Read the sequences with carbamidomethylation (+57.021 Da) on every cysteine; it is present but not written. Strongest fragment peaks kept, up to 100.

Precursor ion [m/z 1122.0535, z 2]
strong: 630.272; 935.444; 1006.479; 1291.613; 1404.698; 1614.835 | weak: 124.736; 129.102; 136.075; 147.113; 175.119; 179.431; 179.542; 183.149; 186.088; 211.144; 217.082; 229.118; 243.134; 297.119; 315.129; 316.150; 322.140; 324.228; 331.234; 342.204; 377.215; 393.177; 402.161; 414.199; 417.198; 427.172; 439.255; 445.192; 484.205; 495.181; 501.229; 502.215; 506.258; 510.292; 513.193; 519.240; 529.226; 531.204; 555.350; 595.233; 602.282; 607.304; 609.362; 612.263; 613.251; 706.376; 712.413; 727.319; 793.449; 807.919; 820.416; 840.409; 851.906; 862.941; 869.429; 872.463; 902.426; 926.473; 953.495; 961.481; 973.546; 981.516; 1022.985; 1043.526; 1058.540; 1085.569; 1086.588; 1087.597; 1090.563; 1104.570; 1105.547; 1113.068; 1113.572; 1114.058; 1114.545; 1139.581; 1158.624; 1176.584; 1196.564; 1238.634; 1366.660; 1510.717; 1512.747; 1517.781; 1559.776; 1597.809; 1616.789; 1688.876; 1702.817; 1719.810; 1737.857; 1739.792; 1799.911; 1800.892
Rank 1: SAYALGGLGSGICQDKEEFLK 90%
Modifications: only the fixed ones | Formula: C98H155N25O33S | Precursor mass error: -0.7 ppm | Cleavages seen: 8 of 20
What each peak is: 129.102 [y1-H2O], 136.075 [imm(Y)], 147.113 [y1], 322.140 [b3], 393.177 [b4], 506.258 [b5], 602.282 [b7-H2O], 793.449 [y6], 869.429 [y16²⁺], 961.481 [y18²⁺], 1113.068 [prec-H2O²⁺], 1196.564 [y9], 1291.613 [y10-H2O], 1366.660 [y11], 1510.717 [y13], 1719.810 [y16-H2O], 1737.857 [y16]

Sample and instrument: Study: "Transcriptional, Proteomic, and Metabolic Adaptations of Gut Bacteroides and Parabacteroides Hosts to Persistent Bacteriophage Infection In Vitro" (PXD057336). The sample was digested using trypsin. Fragmentation by HCD; spectra measured on Orbitrap Exploris 480.